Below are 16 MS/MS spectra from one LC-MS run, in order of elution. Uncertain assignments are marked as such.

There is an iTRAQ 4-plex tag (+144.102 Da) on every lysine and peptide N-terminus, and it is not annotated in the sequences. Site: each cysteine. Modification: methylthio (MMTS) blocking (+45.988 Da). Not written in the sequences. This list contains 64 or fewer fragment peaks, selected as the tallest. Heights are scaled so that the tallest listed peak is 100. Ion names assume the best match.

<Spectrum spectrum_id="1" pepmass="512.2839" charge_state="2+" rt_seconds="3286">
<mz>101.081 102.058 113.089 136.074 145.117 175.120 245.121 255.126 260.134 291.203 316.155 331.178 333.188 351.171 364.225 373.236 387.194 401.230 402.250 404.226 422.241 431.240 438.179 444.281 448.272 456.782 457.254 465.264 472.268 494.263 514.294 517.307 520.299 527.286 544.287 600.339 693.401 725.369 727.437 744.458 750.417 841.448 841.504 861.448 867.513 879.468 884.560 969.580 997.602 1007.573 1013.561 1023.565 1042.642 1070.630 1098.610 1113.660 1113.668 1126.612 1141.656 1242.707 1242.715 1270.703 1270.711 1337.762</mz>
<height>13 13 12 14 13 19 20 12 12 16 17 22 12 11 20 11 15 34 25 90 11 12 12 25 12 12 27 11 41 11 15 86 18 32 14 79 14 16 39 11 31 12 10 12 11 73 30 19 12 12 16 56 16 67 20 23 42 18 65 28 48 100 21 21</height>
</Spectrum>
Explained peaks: -
Possible sequences: unknown

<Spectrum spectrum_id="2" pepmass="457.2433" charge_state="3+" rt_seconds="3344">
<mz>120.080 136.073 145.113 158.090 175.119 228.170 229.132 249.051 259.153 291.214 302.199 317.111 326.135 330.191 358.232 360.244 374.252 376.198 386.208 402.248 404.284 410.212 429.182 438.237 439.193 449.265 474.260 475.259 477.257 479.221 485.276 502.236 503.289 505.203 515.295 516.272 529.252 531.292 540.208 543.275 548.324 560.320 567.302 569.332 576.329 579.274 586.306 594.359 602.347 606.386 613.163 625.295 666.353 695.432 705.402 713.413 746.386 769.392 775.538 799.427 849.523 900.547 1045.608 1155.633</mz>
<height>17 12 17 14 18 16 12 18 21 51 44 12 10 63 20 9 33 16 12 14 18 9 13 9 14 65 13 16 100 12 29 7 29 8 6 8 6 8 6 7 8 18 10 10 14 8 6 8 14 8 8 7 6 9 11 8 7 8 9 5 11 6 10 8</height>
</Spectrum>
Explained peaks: [(291.214, "y1 +K"), (567.302, "y3 +EM[+15.9949]"), (666.353, "y4 +V"), (259.153, "b2 +GG"), (330.191, "b3 +A"), (477.257, "b4 +F"), (576.329, "b5 +V"), (374.252, "y2-CH4SO"), (438.237, "y6-H2O^2"), (302.199, "a3"), (449.265, "a4"), (120.080, "Imm-F")]
Possible sequences:
* GGAFVQVEM[+15.9949]K - high
Matched intensity: 42%

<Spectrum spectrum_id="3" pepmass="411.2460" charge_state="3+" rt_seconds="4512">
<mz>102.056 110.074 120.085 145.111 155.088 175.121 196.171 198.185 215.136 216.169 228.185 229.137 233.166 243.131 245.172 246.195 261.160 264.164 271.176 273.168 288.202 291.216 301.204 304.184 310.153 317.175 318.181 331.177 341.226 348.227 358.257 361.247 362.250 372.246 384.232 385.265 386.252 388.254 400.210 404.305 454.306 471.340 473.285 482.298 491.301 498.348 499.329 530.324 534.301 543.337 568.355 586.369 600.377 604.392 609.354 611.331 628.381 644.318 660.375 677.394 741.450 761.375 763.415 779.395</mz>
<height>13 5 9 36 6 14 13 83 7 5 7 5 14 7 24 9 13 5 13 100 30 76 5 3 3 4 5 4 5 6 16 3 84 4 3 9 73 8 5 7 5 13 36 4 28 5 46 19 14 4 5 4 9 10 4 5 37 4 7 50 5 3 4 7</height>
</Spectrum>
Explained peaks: [(291.216, "y1 +K"), (362.250, "y2 +A"), (491.301, "y3 +E"), (273.168, "b1 +Q"), (386.252, "b2 +I"), (499.329, "b3 +L"), (628.381, "b4 +E"), (741.450, "b5 +L"), (473.285, "y3-H2O"), (586.369, "y4-H2O"), (245.172, "a1"), (358.257, "a2"), (471.340, "a3"), (102.056, "Imm-E")]
Possible sequences:
* QILELEAK - high
Matched intensity: 52%

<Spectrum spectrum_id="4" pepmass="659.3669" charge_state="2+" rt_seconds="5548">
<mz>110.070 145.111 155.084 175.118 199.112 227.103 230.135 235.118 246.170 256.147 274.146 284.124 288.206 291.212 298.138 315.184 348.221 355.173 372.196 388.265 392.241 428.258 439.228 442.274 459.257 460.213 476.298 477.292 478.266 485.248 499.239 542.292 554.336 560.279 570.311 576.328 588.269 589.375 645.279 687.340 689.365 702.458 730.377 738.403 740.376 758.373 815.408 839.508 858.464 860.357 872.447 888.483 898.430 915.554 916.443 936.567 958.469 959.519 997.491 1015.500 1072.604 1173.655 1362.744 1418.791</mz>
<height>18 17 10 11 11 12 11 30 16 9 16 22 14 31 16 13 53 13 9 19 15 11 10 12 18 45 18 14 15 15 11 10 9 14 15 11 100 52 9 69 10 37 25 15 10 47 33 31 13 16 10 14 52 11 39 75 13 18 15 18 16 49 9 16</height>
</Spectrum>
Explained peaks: [(175.118, "y1 +R"), (288.206, "y2 +I"), (858.464, "y7"), (959.519, "y8 +T"), (1072.604, "y9 +L"), (442.274, "b3-H2O"), (145.111, "tag ion")]
Possible sequences:
* TLTQIEAEIR - low

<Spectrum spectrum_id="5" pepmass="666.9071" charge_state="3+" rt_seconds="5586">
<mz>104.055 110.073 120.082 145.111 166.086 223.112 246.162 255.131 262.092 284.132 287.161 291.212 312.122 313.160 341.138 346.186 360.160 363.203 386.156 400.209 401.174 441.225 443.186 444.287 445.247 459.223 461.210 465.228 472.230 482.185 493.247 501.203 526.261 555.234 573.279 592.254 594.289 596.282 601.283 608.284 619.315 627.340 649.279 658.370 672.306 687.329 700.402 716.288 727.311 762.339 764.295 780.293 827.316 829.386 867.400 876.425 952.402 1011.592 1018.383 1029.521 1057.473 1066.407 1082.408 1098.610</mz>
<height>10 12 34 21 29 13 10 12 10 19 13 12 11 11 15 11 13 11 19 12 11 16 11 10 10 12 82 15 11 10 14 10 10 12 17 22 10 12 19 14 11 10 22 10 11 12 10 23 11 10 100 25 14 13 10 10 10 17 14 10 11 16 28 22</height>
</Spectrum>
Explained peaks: [(166.086, "y1 +F"), (223.112, "y2 +G"), (346.186, "b3 +SGG"), (461.210, "b4 +D"), (592.254, "b5 +M"), (649.279, "b6 +G"), (764.295, "b7 +D"), (1082.408, "b11"), (104.055, "Imm-M"), (120.082, "Imm-F"), (145.111, "tag ion")]
Possible sequences:
* SGGDMGDM[+15.9949]GGGMGGM[+15.9949]GGMGGF - very low
* SGGDMGDMGGGM[+15.9949]GGM[+15.9949]GGMGGF - very low
* SGGDMGDMGGGMGGM[+15.9949]GGM[+15.9949]GGF - very low
* SGGDMGDM[+15.9949]GGGMGGMGGM[+15.9949]GGF - very low
The doubt is over which residue is modified.

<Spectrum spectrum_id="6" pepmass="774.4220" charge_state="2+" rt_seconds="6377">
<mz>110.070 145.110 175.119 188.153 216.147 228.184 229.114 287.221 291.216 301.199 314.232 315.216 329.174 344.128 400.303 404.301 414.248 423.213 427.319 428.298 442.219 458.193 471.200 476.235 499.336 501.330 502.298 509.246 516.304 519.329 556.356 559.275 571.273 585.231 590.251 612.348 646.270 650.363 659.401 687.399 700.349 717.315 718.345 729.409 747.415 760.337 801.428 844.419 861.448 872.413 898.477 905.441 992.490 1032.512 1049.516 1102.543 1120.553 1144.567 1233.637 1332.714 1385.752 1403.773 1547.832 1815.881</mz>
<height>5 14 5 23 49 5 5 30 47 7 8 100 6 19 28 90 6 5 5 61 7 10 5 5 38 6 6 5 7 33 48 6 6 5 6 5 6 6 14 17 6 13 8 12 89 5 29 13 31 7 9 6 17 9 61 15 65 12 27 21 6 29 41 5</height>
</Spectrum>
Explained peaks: [(291.216, "y1 +K"), (404.301, "y2 +L"), (519.329, "y3 +D"), (650.363, "y4 +M"), (747.415, "y5 +P"), (861.448, "y6 +N"), (992.490, "y7 +M"), (1049.516, "y8 +G"), (1120.553, "y9 +A"), (1233.637, "y10 +I"), (1332.714, "y11 +V"), (216.147, "b1 +A"), (315.216, "b2 +V"), (428.298, "b3 +I"), (499.336, "b4 +A"), (556.356, "b5 +G"), (687.399, "b6 +M"), (801.428, "b7 +N"), (898.477, "b8 +P"), (1144.567, "b10 +MD"), (502.298, "y3-NH3"), (729.409, "y5-H2O"), (844.419, "y6-NH3"), (1032.512, "y8-NH3"), (1102.543, "y9-H2O"), (188.153, "a1"), (287.221, "a2"), (400.303, "a3"), (659.401, "a6"), (344.128, "internal-PMD"), (145.110, "tag ion")]
Possible sequences:
* AVIAGMNPMDLK - high
Matched intensity: 80%

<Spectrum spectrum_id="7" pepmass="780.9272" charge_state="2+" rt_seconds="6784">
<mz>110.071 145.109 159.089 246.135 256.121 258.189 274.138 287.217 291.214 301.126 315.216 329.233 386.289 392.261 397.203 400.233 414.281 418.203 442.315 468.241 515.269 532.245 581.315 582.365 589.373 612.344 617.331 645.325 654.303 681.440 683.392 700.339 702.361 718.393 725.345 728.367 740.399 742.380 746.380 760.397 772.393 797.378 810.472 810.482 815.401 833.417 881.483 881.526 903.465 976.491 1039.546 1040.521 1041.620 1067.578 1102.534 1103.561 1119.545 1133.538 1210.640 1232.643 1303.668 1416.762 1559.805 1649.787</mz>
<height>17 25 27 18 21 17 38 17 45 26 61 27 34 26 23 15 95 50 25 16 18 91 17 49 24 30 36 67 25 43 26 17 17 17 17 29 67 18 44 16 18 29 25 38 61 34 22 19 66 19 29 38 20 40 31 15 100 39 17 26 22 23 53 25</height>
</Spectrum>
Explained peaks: [(468.241, "y7^2"), (1119.545, "y9 +PS"), (1232.643, "y10 +L"), (1303.668, "y11 +A"), (258.189, "b1 +L"), (329.233, "b2 +A"), (442.315, "b3 +L"), (1102.534, "y9-NH3"), (110.071, "Imm-H"), (145.109, "tag ion")]
Possible sequences:
* LALPSIYFAHER - fairly high
Matched intensity: 15%

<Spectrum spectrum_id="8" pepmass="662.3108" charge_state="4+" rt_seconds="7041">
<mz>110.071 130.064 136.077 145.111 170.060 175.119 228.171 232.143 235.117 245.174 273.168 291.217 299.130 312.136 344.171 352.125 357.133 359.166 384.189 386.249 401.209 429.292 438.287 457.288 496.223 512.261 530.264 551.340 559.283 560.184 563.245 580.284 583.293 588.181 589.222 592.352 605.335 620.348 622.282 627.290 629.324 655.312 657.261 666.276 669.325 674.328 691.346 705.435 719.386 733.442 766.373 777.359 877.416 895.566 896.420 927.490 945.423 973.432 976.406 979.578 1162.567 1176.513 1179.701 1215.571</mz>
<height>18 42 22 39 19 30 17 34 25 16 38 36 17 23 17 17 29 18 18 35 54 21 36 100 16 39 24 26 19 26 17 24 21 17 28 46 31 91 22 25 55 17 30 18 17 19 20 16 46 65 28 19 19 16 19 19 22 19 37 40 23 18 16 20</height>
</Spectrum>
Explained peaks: [(175.119, "y1 +R"), (666.276, "y5"), (1162.567, "y9"), (877.416, "y14^2"), (110.071, "Imm-H"), (145.111, "tag ion")]
Possible sequences:
* VAFMNWHWPGNVRQLENVCR - very low

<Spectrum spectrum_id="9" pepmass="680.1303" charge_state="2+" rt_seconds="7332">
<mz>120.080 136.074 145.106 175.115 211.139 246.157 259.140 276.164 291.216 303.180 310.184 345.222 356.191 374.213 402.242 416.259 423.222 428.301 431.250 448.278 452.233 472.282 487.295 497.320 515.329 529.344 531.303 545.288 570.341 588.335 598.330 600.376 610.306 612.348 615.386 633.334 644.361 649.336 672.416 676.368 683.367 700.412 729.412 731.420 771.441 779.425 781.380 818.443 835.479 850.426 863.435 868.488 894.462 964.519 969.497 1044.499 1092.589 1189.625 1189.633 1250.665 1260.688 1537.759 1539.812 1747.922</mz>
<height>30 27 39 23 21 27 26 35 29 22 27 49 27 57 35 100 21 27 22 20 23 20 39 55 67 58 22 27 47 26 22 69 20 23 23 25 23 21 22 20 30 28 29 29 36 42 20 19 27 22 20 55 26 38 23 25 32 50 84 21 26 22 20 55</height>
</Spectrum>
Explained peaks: -
Possible sequences: unidentified

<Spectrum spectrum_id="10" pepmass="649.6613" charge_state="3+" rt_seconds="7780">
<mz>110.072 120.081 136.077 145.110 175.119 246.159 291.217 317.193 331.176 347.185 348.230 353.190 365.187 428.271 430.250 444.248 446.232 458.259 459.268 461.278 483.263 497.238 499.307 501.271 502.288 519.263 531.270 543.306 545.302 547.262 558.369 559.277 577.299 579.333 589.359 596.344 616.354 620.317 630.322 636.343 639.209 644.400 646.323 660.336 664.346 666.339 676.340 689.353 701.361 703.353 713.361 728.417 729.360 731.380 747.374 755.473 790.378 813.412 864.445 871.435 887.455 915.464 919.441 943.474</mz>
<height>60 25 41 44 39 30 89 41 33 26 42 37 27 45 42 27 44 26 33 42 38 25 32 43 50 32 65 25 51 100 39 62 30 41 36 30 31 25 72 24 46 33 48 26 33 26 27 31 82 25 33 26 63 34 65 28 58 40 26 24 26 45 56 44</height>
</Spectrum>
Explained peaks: [(175.119, "y1 +R"), (246.159, "y2 +A"), (317.193, "y3 +A"), (446.232, "y4 +E"), (545.302, "y5 +V"), (676.340, "y6 +M"), (790.378, "y7 +N"), (919.441, "y8 +E"), (347.185, "b1 +W[+15.9949]"), (547.262, "b3 +AE"), (646.323, "b4 +V"), (747.374, "b5 +T"), (915.464, "b7 +PA"), (729.360, "b5-H2O"), (519.263, "a3"), (145.110, "tag ion")]
Possible sequences:
* W[+15.9949]AEVTPALENMVEAAR - high
Matched intensity: 30%

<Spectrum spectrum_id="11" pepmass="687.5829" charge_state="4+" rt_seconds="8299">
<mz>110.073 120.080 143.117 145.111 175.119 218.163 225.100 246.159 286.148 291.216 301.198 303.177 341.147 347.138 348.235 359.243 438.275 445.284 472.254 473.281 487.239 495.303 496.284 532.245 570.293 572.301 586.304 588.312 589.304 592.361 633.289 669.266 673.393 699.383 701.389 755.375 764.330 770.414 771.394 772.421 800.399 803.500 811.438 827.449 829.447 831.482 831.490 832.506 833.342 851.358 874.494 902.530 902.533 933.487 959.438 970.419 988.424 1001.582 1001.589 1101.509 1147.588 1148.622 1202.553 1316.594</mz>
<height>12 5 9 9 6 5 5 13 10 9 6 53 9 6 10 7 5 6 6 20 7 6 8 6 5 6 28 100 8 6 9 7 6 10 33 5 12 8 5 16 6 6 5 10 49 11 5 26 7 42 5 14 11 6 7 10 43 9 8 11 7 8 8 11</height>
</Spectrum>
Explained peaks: [(175.119, "y1 +R"), (303.177, "y2 +Q"), (532.245, "y4 +ND"), (633.289, "y5 +T"), (764.330, "y6 +M"), (851.358, "y7 +S"), (988.424, "y8 +H"), (1101.509, "y9 +I"), (1202.553, "y10 +T"), (1316.594, "y11 +N"), (246.159, "b1 +T"), (359.243, "b2 +L"), (473.281, "b3 +N"), (588.312, "b4 +D"), (701.389, "b5 +L"), (772.421, "b6 +A"), (829.447, "b7 +G"), (286.148, "y2-NH3"), (833.342, "y7-H2O"), (970.419, "y8-H2O"), (570.293, "b4-H2O"), (811.438, "b7-H2O"), (218.163, "a1"), (445.284, "a3"), (673.393, "a5"), (347.138, "internal-TMN"), (110.073, "Imm-H"), (145.111, "tag ion")]
Possible sequences:
* TLNDLAGIEAGTMNTIHSMTNDQR - high
Matched intensity: 63%

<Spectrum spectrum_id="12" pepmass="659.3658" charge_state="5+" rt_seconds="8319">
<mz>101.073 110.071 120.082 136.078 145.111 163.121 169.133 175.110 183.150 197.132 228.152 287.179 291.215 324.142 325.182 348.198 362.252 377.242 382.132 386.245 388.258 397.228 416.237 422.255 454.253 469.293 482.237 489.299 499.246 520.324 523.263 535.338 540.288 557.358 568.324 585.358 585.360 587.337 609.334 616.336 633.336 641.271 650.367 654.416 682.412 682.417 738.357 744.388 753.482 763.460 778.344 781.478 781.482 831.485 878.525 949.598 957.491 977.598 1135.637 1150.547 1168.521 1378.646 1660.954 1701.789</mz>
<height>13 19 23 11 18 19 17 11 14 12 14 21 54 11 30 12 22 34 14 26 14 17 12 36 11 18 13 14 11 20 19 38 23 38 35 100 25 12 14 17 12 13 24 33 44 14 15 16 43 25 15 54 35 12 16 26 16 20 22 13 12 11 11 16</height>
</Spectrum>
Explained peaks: -
Possible sequences: unassigned

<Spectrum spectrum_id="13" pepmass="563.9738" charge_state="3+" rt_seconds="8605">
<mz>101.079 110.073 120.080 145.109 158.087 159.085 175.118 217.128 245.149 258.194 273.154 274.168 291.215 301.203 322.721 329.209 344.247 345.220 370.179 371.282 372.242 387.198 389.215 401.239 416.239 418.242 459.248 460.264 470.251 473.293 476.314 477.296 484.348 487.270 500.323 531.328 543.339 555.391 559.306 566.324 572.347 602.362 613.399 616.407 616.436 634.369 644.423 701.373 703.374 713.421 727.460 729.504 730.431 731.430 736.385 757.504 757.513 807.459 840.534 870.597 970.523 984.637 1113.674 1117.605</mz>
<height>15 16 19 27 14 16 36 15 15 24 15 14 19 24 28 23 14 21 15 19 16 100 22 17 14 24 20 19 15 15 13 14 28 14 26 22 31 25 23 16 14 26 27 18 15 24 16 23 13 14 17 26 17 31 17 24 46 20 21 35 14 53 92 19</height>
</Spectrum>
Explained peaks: [(175.118, "y1 +R"), (418.242, "y4 +TAA"), (531.328, "y5 +L"), (602.362, "y6 +A"), (730.431, "y7 +Q"), (258.194, "b1 +L"), (371.282, "b2 +L"), (555.391, "b4 +IA"), (145.109, "tag ion")]
Possible sequences:
* LLIAQCQQALTAAR - fairly high
Matched intensity: 15%

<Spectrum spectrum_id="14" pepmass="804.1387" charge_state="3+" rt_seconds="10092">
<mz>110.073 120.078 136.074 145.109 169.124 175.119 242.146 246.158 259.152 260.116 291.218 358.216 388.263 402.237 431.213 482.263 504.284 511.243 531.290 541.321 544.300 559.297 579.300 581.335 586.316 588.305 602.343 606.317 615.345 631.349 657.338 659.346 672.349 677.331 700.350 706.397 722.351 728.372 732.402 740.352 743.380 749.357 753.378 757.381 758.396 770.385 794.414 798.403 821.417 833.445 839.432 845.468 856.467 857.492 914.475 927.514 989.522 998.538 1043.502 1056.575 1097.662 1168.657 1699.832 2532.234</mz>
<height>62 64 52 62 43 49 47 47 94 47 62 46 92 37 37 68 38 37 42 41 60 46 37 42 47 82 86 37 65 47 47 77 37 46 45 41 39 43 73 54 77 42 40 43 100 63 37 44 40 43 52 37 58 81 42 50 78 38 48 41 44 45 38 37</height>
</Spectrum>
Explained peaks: -
Possible sequences: unassigned

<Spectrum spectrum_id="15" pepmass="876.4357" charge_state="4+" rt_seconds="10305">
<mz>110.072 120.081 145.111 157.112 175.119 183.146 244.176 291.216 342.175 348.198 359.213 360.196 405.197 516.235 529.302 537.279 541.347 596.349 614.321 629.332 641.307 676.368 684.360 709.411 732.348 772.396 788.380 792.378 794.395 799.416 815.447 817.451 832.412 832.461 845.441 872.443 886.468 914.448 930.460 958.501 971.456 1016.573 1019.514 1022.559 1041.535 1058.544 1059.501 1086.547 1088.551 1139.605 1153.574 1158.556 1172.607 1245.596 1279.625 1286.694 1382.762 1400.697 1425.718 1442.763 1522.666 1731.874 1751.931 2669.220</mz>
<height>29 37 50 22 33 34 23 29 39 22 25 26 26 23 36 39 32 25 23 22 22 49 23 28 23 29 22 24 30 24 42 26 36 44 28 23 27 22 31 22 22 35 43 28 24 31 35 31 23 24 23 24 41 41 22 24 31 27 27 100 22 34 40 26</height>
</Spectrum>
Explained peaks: -
Possible sequences: unassigned

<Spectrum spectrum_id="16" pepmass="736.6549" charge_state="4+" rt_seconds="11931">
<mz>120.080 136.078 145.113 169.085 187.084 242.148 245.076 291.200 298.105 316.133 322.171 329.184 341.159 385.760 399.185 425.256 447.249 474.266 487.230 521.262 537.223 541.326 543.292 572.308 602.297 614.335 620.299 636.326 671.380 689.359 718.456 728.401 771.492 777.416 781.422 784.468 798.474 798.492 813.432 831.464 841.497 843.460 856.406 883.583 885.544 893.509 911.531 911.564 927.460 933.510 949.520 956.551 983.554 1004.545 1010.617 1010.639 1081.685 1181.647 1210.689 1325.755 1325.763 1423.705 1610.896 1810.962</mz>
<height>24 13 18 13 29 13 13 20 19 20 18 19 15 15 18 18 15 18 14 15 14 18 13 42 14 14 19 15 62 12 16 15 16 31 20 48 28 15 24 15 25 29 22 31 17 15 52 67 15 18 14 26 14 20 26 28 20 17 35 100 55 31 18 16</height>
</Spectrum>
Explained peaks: [(636.326, "y5"), (949.520, "y8 +TLV"), (798.492, "b6"), (911.564, "b7 +I"), (1010.639, "b8 +V"), (1081.685, "b9 +A"), (1325.755, "b11 +ED"), (1610.896, "b14 +VEG"), (1810.962, "b16 +EA"), (671.380, "y6-CH4SO"), (784.468, "y7-CH4SO"), (956.551, "y9-CH4SO"), (883.583, "a7")]
Possible sequences:
* SSRPLLIVAEDVEGEALATLVVNTM[+15.9949]R - fairly high
Matched intensity: 30%

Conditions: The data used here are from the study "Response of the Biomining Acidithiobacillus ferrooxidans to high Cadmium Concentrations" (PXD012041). Sample from Acidithiobacillus ferrooxidans ATCC 53993. The sample: strain: ATCC 53993; material: cells; itraq mix: control (114), adapted to 100 mM CdSO4 (115), 60 min shock in 75 mM CdSO4 (116). Enzymatic digestion was performed using trypsin. MS used: TripleTOF 5600.